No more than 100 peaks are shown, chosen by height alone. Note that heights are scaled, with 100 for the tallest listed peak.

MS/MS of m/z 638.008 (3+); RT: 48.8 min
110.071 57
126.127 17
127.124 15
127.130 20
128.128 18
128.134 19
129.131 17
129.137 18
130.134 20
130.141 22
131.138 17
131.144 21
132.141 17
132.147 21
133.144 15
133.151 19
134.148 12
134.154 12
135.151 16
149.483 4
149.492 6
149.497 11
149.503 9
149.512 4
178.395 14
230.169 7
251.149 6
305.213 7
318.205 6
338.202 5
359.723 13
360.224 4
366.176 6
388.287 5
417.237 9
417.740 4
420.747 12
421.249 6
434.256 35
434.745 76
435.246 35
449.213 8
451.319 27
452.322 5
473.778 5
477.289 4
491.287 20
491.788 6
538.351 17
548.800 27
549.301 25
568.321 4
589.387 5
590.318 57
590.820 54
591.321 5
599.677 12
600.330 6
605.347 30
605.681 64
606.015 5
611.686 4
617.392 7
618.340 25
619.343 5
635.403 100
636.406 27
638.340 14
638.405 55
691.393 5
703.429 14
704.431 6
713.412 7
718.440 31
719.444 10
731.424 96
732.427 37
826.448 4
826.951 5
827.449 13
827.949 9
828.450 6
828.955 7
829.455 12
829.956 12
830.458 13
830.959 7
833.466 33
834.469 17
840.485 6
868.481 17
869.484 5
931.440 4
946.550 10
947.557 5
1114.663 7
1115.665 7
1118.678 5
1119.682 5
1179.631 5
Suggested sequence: (+304.21)-EPSLHLDT(+79.97)PSK(+304.21) 0.99
PTMs: a TMTpro tag on the N-terminus, phosphorylation on T8 and a TMTpro tag on K11; Elemental formula: C69[13C]14H137N16[15N]4O28P; Intensity explained: 78%; Backbone bonds with an ion: 9 of 10; Residues whose order the peaks leave open: P2-S3
Matched peaks: imm. H 110.07 | reporter ion 126.13 | reporter ion 127.12 | reporter ion 127.13 | reporter ion 128.13 | reporter ion 128.13 | reporter ion 129.13 | reporter ion 129.14 | reporter ion 130.13 | reporter ion 130.14 | reporter ion 131.14 | reporter ion 131.14 | reporter ion 132.14 | reporter ion 132.15 | reporter ion 133.14 | reporter ion 133.15 | reporter ion 134.15 | reporter ion 134.15 | reporter ion 135.15 | internal-LH 251.15 | tag ion 305.21 | y(3)²⁺ 318.21 | y(4)-H3PO4²⁺ 359.72 | y(4)-H3PO4²⁺ 13C 360.22 | internal-HLD 366.18 | y(5)-H3PO4²⁺ 417.24 | y(5)-H3PO4²⁺ 13C 417.74 | b(1) 434.26 | b(5)²⁺ 434.75 | b(5)²⁺ 13C 435.25 | y(1) 451.32 | y(1) 13C 452.32 | y(6)-H3PO4²⁺ 473.78 | b(6)²⁺ 491.29 | b(6)²⁺ 13C 491.79 | y(2) 538.35 | b(7)²⁺ 548.80 | b(7)²⁺ 13C 549.30 | b(8)-H3PO4²⁺ 590.32 | b(8)-H3PO4²⁺ 13C 590.82 | b(8)-H3PO4²⁺ 13C2 591.32 | b(3)-H2O 600.33 | precursor-H3PO4³⁺ 605.35 | y(3)-H2O 617.39 | b(3) 618.34 | b(3) 13C 619.34 | y(3) 635.40 | y(3) 13C 636.41 | a(4) 703.43 | a(4) 13C 704.43 | b(4)-H2O 713.41 | y(4)-H3PO4 718.44 | y(4)-H3PO4 13C 719.44 | b(4) 731.42 | b(4) 13C 732.43 | y(5)-H3PO4 833.47 | y(5)-H3PO4 13C 834.47 | a(5) 840.49 | b(5) 868.48 | b(5) 13C 869.48 | y(5) 931.44 | y(6)-H3PO4 946.55 | y(6)-H3PO4 13C 947.56 | b(8)-H3PO4 1179.63

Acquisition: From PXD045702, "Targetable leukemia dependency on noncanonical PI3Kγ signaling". The biological material was derived from Homo sapiens. Sample details: extract: phosphopeptide enrichment (Fe-NTA). Digestion was done with trypsin. For these measurements the instrument was Orbitrap Fusion Lumos and fragmentation was done by HCD.